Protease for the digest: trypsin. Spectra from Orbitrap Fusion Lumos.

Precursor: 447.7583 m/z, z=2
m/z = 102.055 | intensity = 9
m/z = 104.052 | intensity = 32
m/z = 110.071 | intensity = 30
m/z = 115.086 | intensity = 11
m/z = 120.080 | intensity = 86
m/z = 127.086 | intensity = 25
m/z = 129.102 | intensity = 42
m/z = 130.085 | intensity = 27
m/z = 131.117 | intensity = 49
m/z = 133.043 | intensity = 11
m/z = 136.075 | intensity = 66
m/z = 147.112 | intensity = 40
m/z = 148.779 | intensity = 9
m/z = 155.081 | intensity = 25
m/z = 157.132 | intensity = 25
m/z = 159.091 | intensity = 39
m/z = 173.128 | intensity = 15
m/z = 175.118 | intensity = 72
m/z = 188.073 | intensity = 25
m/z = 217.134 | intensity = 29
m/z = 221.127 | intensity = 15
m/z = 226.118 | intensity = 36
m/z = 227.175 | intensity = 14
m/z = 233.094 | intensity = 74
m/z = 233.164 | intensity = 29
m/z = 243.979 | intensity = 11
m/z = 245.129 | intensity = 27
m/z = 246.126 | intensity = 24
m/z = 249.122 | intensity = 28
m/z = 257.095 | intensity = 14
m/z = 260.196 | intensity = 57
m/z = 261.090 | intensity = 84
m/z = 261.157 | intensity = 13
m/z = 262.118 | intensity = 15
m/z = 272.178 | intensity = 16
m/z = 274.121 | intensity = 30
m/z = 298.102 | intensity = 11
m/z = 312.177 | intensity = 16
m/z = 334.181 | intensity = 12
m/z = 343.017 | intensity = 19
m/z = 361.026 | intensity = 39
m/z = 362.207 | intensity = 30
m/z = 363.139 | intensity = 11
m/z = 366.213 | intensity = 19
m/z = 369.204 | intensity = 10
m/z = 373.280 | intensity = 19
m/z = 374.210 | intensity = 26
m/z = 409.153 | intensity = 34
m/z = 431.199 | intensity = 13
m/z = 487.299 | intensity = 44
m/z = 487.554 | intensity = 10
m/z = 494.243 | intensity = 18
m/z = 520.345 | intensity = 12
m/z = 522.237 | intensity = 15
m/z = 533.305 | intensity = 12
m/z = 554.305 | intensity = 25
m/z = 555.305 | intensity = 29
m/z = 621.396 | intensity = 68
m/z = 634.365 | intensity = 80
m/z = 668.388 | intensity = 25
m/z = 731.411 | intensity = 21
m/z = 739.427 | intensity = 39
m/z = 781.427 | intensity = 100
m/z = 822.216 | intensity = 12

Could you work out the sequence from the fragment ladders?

Precursor m/z 447.7583 at 2+ works out to 893.502 Da neutral mass.

Take water plus a proton (19.018) as the start and read the y series from the C-terminus:
y1 147.112: +128.094 = K
y2 260.196: +113.084 = L/I
y3 373.280: +113.084 = L/I
y4 520.345: +147.065 = F
y5 621.396: +101.051 = T
y6 781.427: +160.031 = C(+57.02)
Remainder from the last y ion to MH+: 113.08 = L/I

Start at 1.007 (a proton) and follow the b series from the N-terminus:
b2 274.121: +273.114 = a gap that fits C(+57.02) + L/I, or S + W (order open)
b4 522.237: +248.116 = a gap that fits F + T (order open)
Subtracting water and the last b ion from MH+: 354.26 = an unassigned stretch

LC[+57.0215]TFILK matches; calculated mass 893.504 Da. The steps do not tell L from I, so the letters chosen there are not shown by the ladders.

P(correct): 0.99
Fragment annotation: 120.080 (imm. F), 129.102 (y1-H2O), 130.085 (y1-NH3), 133.043 (imm. C(cam)), 147.112 (y1), 246.126 (a2), 260.196 (y2), 274.121 (b2), 362.207 (int TFI), 373.280 (y3), 409.153 (int C[+57.0215]TF), 494.243 (a4), 520.345 (y4), 522.237 (b4), 621.396 (y5), 781.427 (y6)